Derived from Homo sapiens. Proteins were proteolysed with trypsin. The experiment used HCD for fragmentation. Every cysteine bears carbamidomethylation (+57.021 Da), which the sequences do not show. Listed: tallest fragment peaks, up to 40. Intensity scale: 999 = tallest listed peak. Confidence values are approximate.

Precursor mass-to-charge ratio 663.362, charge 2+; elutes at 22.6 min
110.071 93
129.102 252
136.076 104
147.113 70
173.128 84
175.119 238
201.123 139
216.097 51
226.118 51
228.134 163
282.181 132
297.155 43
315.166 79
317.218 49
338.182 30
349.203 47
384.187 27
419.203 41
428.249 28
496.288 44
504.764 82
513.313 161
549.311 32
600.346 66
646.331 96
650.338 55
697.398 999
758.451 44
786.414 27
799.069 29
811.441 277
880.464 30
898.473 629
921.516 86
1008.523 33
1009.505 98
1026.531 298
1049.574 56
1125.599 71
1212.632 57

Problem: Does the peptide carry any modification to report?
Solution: None to report.

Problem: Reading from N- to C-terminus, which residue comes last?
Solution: That is arginine (R).

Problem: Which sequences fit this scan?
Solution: LSVQSNPSPQLR (confidence 0.99)

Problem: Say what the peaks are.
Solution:
173.128 a2
175.119 y1
201.123 b2
216.097 internal QS
226.118 internal PQ
228.134 internal VQ
282.181 b3-H2O
297.155 internal SVQ-H2O
315.166 internal SVQ
349.203 y6²⁺
428.249 b4
496.288 y4-NH3
504.764 y9-H2O²⁺
513.313 y4
600.346 y5
697.398 y6
811.441 y7
880.464 y8-H2O
898.473 y8
1008.523 y9-H2O
1009.505 y9-NH3
1026.531 y9
1125.599 y10
1212.632 y11